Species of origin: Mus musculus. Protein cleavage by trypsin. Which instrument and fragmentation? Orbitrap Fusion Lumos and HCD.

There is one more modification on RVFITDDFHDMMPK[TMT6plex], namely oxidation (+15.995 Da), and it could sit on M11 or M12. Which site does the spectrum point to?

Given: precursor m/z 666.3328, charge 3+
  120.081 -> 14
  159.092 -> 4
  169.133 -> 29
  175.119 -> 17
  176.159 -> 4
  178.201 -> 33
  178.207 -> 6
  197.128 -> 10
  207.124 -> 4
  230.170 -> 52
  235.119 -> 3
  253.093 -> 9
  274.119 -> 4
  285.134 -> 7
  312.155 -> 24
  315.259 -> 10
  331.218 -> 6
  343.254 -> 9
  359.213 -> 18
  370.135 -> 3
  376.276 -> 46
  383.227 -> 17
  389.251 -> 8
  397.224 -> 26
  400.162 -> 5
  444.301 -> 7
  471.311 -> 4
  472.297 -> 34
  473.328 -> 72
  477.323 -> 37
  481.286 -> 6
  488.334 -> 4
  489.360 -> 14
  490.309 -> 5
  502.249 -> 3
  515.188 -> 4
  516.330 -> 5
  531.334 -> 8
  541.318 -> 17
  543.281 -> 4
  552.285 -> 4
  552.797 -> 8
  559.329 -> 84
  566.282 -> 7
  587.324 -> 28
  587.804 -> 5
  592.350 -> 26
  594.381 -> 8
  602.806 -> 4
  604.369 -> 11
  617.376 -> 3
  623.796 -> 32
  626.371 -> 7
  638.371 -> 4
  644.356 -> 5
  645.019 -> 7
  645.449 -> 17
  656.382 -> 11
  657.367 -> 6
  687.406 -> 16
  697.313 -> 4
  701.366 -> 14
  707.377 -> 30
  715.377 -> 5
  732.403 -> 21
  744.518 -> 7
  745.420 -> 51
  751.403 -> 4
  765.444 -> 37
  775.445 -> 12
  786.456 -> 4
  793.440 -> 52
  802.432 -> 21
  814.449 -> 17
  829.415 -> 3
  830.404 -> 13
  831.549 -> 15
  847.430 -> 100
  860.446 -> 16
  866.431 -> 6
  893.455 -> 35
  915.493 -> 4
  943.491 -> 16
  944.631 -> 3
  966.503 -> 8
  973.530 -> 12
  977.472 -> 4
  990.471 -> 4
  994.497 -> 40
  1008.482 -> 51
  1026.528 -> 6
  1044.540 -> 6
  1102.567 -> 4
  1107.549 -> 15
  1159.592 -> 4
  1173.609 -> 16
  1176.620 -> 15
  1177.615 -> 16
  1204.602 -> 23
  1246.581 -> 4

The fragment evidence, y3 at 604.369 and b11++ at 697.313, agrees with M11 but not with M12. Position of the modification: M11. Written out: RVFITDDFHDM[Oxidation]MPK[TMT6plex].

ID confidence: very strong
Fragment matches: 120.081 = b2-NH3++ | 230.170 = intact tag | 376.276 = y1 | 400.162 = int DFH | 473.328 = y2 | 488.334 = a4 | 502.249 = y6++ | 515.188 = int DDFH | 516.330 = b4 | 566.282 = b9++ | 604.369 = y3 | 617.376 = b5 | 623.796 = b10++ | 687.406 = y4-CH4SO | 697.313 = b11++ | 715.377 = b6-NH3 | 732.403 = b6 | 751.403 = y4 | 802.432 = y5-CH4SO | 829.415 = b7-H2O | 830.404 = b7-NH3 | 847.430 = b7 | 866.431 = y5 | 966.503 = a8 | 977.472 = b8-NH3 | 994.497 = b8 | 1246.581 = b10